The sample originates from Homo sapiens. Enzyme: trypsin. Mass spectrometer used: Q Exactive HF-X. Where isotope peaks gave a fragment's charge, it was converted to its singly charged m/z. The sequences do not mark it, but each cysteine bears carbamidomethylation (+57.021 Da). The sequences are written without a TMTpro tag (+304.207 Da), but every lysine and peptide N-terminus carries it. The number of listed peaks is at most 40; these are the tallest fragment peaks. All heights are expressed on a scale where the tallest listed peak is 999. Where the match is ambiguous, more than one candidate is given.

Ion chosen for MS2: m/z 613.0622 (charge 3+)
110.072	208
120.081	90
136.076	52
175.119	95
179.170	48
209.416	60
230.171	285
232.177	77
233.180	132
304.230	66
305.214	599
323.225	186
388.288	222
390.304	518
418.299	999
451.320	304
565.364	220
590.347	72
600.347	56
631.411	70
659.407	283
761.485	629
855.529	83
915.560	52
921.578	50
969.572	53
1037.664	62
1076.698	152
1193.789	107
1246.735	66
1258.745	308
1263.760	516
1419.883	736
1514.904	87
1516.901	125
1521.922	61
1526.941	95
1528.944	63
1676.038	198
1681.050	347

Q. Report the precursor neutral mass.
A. 1836.165 Da, which is the difference m/z − 1.00728 multiplied by 3.

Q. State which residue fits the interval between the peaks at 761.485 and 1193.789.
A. The spacing comes out at 432.304. That corresponds to lysine (K) with a TMTpro tag, residue mass 432.302.

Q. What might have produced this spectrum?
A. IPEKPVNK - 0.99

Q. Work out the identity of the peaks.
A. 305.214 [cleaved tag] | 390.304 [a(1)] | 418.299 [b(1)] | 451.320 [y(1)] | 565.364 [y(2)] | 659.407 [PEK internal] | 761.485 [y(4)] | 855.529 [PEKPV internal] | 969.572 [PEKPVN internal] | 1076.698 [b(4)] | 1193.789 [y(5)] | 1419.883 [y(7)]

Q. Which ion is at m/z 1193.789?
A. The ion y(5) accounts for m/z 1193.789: the last 5 residues (KPVNK), charge 1+.

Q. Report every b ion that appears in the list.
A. b1 and b4.

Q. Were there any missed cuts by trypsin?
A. Zero missed sites.